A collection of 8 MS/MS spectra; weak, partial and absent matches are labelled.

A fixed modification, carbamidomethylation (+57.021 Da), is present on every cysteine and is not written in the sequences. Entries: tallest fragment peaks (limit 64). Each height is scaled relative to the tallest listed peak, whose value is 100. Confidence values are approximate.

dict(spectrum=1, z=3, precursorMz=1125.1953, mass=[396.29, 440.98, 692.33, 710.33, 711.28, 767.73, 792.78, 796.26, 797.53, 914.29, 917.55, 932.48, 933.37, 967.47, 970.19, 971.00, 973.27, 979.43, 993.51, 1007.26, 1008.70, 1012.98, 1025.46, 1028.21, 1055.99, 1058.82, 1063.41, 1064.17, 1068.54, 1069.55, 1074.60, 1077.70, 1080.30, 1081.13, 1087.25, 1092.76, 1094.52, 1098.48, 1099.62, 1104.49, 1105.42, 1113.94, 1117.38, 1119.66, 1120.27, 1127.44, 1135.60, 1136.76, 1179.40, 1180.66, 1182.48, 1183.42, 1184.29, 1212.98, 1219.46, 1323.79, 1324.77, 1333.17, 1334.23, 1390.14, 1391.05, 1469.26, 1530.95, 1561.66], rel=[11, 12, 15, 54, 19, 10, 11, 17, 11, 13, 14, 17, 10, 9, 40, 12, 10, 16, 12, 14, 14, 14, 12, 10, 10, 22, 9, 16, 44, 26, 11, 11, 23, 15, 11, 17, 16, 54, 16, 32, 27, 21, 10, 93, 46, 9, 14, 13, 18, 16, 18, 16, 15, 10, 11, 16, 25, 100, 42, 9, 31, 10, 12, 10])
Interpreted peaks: nothing assigned
Putative peptide: not identified

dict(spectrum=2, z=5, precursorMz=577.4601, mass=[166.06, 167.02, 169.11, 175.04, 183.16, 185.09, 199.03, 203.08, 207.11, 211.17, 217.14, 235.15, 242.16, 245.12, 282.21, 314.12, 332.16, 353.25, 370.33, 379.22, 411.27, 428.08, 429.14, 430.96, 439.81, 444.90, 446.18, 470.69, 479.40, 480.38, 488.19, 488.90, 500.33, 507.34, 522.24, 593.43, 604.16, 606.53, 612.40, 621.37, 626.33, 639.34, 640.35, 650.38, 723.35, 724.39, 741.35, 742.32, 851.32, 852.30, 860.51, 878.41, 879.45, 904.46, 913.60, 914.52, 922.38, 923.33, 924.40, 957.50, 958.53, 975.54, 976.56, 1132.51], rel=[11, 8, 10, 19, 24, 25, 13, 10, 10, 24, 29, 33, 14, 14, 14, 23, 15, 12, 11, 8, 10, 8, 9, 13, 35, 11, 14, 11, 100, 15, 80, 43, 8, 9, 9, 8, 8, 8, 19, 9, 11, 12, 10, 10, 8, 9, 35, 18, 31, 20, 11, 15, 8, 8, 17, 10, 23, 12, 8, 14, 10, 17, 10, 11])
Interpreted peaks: nothing assigned
Putative peptide: unassigned

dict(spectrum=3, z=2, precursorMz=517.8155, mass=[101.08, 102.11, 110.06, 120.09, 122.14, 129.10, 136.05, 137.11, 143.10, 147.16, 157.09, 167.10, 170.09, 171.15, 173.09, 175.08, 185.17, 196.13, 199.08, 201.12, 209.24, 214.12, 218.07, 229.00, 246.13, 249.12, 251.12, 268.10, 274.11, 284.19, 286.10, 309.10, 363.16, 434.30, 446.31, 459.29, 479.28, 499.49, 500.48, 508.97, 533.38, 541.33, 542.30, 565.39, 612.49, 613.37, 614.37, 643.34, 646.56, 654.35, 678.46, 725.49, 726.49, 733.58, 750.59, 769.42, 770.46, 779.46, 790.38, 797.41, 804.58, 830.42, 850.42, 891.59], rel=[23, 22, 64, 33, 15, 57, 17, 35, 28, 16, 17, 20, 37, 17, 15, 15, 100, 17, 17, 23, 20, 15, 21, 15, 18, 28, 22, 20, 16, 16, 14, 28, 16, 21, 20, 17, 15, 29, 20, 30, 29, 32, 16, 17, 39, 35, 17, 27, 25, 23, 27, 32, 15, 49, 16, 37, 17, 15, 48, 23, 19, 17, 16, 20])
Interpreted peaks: y1 +R(+10) at 185.17; y2 +T at 286.10; y5 +AIA at 541.33; y6 +I at 654.35; y7 +D at 769.42; b5 at 565.39; b6 +I at 678.46; b8 +AT at 850.42; y1-H2O at 167.10; b2-NH3 at 249.12; b3-H2O at 363.16; p-H2O^2 at 508.97; y7 13C at 770.46
Putative peptide: VR(+10)DIAIATR(+10)
Conf.: 0.99
Close rivals: none
Mass error: +1.7 ppm
Share of listed intensity explained: 24%
Order not fixed by the main ion series: V1-R2

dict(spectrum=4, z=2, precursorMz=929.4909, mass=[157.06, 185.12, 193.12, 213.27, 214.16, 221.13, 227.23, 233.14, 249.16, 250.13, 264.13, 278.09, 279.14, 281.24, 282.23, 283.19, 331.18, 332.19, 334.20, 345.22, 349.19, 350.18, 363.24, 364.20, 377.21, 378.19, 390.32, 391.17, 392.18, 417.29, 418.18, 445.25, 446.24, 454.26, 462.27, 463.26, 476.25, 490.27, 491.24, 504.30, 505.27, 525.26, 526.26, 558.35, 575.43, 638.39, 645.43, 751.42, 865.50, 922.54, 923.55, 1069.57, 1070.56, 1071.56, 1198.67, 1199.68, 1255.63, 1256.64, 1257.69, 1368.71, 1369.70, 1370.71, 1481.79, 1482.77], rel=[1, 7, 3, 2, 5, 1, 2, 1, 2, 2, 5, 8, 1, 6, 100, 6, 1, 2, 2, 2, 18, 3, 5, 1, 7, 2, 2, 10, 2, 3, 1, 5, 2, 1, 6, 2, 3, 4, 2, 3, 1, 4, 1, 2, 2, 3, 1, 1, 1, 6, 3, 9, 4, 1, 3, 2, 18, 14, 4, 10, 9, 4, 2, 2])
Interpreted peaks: y1 +R(+10) at 185.12; y2 +P at 282.23; y4 +GD at 454.26; y5 +A at 525.26; y6 +I at 638.39; y7 +L at 751.42; y8 +N at 865.50; y9 +G at 922.54; y10 +F at 1069.57; y11 +E at 1198.67; y12 +G at 1255.63; y13 +L at 1368.71; b2 +VG at 157.06; b3 +G at 214.16; b4 +Y at 377.21; b5 +I at 490.27; y2-H2O at 264.13; a4 at 349.19; a5 at 462.27; b4 13C at 378.19; b5 13C at 491.24; y5 13C at 526.26; y9 13C at 923.55; y10 13C at 1070.56; y11 13C at 1199.68; y12 13C at 1256.64; y13 13C at 1369.70
Putative peptide: VGGYILGEFGNLIAGDPR(+10)
Conf.: 0.99
Close rivals: none
Mass error: +0.7 ppm
Share of listed intensity explained: 71%
Order not fixed by the main ion series: V1-G2, G15-D16

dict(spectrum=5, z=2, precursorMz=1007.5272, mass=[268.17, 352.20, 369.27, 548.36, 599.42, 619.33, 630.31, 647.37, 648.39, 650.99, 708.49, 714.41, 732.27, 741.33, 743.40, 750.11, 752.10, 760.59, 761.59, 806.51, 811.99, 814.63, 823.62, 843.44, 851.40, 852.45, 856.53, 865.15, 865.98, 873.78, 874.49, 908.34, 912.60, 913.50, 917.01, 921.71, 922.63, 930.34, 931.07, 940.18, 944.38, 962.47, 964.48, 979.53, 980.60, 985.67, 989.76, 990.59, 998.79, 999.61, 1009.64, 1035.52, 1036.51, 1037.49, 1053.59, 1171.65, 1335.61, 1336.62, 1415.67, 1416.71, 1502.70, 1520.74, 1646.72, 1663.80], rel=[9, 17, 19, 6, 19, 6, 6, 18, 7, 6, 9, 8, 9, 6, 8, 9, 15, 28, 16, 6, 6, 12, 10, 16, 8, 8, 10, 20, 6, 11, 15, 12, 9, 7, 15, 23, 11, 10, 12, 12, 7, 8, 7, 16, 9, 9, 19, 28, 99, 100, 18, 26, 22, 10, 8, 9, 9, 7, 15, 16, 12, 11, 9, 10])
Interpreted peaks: y2 +IK(+8) at 268.17; y3 +T at 369.27; y5 +TE at 599.42; y6 +D at 714.41; y7 +E at 843.44; y8 +K(+8) at 979.53; b3 +QGR(+10) at 352.20; b5 +PV at 548.36; b6 +V at 647.37; b7 +I at 760.59; b9 +CD at 1035.52; b10 +K(+8) at 1171.65; b11^2 +E at 650.99; b12 +D at 1415.67; b12^2 at 708.49; y8-NH3 at 962.47; b6-NH3 at 630.31; b7-NH3 at 743.40; p-H2O^2 at 998.79; b6 13C at 648.39; b7 13C at 761.59; y8 13C at 980.60; b12 13C at 1416.71
Putative peptide: QGR(+10)PVVICDK(+8)EDTETIK(+8)
Conf.: 0.99
Close rivals: none
Mass error: -0.6 ppm
Share of listed intensity explained: 41%
Order not fixed by the main ion series: Q1-R3, P4-V5, C8-D9, T13-E14, I16-K17

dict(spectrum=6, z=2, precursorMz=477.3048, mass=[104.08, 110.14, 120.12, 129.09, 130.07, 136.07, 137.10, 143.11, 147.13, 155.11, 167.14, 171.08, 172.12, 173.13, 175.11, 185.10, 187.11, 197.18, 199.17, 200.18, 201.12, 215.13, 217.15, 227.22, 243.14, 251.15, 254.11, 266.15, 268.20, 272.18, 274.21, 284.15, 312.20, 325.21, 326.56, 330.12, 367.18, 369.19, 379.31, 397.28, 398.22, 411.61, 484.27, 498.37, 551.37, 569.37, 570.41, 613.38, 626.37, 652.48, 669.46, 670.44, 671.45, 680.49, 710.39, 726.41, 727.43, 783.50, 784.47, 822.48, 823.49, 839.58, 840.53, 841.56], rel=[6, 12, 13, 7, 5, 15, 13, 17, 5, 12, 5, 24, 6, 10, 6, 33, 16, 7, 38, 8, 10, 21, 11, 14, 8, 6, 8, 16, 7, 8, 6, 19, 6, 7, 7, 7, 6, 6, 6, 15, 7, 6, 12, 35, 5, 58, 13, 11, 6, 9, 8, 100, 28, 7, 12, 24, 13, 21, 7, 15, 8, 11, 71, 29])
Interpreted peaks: y1 +R(+10) at 185.10; y3 +LV at 397.28; y4 +T at 498.37; y5 +A at 569.37; y6 +T at 670.44; y7 +L at 783.50; y8 +G at 840.53; b2 +LG at 171.08; y1-H2O at 167.14; y3-H2O at 379.31; y5-H2O at 551.37; y8-H2O at 822.48; b4-H2O at 367.18; a2 at 143.11; b3-H2O or y2-H2O at 266.15; y2 or b3 at 284.15; b7-H2O or y6-H2O at 652.48; y5 13C at 570.41; y6 13C at 671.45; y7 13C at 784.47; y8 13C at 841.56
Putative peptide: LGLTATLVR(+10)
Conf.: 0.99
Close rivals: none
Mass error: +0.6 ppm
Share of listed intensity explained: 55%
Order not fixed by the main ion series: L7-V8

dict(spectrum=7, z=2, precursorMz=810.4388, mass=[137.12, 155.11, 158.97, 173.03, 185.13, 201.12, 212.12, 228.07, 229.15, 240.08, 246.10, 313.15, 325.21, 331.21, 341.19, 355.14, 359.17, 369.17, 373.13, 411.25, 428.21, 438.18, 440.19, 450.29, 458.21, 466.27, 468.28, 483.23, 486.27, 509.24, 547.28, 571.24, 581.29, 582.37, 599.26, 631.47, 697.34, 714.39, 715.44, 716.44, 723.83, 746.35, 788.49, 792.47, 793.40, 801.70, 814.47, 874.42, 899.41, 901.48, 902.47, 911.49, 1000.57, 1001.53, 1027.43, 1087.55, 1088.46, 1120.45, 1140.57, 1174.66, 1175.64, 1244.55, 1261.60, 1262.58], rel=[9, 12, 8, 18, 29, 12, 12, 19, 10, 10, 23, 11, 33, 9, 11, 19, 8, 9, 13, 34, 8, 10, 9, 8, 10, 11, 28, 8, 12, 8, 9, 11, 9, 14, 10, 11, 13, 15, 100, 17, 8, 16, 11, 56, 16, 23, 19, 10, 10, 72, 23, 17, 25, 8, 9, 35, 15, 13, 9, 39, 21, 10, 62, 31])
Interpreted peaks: y1 +R(+10) at 185.13; y3 +PE at 411.25; y4 +K(+8) at 547.28; y6 +PA at 715.44; y7 +V at 814.47; y8 +S at 901.48; y9 +V at 1000.57; y10 +S at 1087.55; y11 +S at 1174.66; y12 +S at 1261.60; y12^2 at 631.47; b2 +TG at 158.97; b3 +S at 246.10; b4 +I at 359.17; b3-H2O at 228.07; b4-H2O at 341.19; b5-H2O at 428.21; a4 at 331.21; p-H2O^2 at 801.70; y6 13C at 716.44; y8 13C at 902.47; y9 13C at 1001.53; y10 13C at 1088.46; y11 13C at 1175.64; y12 13C at 1262.58
Putative peptide: TGSISSSVSVPAK(+8)PER(+10)
Conf.: 0.99
Close rivals: none
Mass error: -0.9 ppm
Share of listed intensity explained: 56%
Order not fixed by the main ion series: T1-G2, P11-A12, P14-E15

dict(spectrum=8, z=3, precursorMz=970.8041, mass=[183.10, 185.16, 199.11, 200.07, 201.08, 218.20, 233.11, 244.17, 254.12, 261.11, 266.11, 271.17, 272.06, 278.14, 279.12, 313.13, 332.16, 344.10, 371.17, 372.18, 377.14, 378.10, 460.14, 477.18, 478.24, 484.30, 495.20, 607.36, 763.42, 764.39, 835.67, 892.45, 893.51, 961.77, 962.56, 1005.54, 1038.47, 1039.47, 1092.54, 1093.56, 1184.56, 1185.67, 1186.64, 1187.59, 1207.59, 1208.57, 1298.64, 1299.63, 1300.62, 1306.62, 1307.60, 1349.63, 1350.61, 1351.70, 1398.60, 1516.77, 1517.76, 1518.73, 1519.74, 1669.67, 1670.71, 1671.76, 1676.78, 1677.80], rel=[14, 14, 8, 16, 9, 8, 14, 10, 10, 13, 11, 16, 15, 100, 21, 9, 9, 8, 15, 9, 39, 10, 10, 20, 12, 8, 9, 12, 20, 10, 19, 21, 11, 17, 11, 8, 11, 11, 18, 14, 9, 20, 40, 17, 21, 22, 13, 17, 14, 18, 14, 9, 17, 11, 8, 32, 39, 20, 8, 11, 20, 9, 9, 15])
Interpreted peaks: y1 +R(+10) at 185.16; y5 at 607.36; y7 +GV at 763.42; y8 +E at 892.45; y9 +I at 1005.54; y10 +S at 1092.54; y11 +D at 1207.59; y12 +V at 1306.62; y14 +PI at 1516.77; y15 +C at 1676.78; b2 +YN at 278.14; b3 +V at 377.14; b2-NH3 at 261.11; b3 13C at 378.10; y7 13C at 764.39; y8 13C at 893.51; y10 13C at 1093.56; y12 13C at 1307.60
Putative peptide: YNVYPTYDFACPIVDSIEGVTHALR(+10)
Conf.: 0.99
Close rivals: none
Mass error: -1.0 ppm
Share of listed intensity explained: 37%
Order not fixed by the main ion series: Y1-N2, Y4-A10, P12-I13, G19-V20, T21-L24

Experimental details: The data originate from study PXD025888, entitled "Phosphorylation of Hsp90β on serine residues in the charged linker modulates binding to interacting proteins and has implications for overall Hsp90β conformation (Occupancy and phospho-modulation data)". Species sampled: Homo sapiens. Which instrument? Orbitrap Fusion. Fragment tolerance: 0.5 m/z.